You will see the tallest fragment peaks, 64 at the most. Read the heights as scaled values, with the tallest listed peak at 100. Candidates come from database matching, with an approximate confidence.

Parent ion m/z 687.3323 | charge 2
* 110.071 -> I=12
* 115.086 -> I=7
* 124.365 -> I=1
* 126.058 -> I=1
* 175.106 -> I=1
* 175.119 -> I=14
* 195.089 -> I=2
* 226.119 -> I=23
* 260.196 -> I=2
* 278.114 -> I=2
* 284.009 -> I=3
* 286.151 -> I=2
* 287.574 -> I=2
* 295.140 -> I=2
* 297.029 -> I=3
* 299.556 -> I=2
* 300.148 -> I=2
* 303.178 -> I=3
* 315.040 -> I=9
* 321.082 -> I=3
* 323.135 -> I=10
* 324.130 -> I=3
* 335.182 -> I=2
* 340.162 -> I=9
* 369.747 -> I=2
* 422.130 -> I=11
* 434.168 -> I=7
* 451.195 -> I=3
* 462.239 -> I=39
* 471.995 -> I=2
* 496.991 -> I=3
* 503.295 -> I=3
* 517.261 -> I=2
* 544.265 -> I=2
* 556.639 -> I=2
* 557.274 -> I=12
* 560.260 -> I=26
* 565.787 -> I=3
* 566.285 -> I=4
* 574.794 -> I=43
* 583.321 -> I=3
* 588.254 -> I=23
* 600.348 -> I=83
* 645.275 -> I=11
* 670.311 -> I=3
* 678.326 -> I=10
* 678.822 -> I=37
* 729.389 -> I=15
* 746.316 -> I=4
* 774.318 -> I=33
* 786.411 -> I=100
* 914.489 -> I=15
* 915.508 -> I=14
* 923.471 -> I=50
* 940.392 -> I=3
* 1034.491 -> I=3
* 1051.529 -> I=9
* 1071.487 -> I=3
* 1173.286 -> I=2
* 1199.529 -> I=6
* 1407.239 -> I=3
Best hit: (-17.03)-QNPQHGEPSLQR
Estimated confidence: very high
PTMs: cyclisation to pyroglutamate on the N-terminus
Source protein: Hepatocyte growth factor-like protein (MST1, P26927)
Residues: 543-554
Stretches of unproven order: Q1-N2, S9-L10
Ions assigned:
- imm. H, 110.071
- y1, 175.119
- int. HG, 195.089
- int. PQ, 226.119
- y2-NH3, 286.151
- a3, 295.140
- y2, 303.178
- b3, 323.135
- int. HGE, 324.130
- int. NPQ, 340.162
- b4-NH3, 434.168
- b4, 451.195
- y8++, 462.239
- y4, 503.295
- y9-H2O++, 517.261
- a5, 560.260
- y10-H2O++, 565.787
- y10-NH3++, 566.285
- y10++, 574.794
- y5-NH3, 583.321
- b5, 588.254
- y5, 600.348
- b6, 645.275
- p-H2O++, 678.326
- p-NH3++, 678.822
- y6, 729.389
- b7, 774.318
- y7, 786.411
- y8, 923.471
- b9-H2O, 940.392
- y9, 1051.529
- b10, 1071.487

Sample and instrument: Source species: Homo sapiens. Precursors were fragmented using HCD.